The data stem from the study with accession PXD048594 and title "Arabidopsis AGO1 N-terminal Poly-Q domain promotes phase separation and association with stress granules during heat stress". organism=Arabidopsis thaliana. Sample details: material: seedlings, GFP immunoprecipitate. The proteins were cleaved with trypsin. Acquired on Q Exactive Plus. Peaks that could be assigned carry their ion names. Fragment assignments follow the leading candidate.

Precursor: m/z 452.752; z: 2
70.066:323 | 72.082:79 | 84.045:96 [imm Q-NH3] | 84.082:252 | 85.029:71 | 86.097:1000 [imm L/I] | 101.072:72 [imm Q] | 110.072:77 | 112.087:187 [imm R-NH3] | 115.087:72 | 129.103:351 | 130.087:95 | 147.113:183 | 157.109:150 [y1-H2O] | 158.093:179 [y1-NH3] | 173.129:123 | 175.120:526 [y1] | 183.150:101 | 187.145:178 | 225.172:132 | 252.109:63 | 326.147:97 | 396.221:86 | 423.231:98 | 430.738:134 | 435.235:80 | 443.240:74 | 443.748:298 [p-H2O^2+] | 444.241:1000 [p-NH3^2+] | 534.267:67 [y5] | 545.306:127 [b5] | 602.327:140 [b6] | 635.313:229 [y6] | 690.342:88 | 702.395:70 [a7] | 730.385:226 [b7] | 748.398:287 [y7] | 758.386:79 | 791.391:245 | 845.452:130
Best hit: RITSSGQR - very strong, 99%
Monoisotopic mass: 903.4886 Da | Backbone bonds with an ion: 6 of 7 | Order taken from the database: none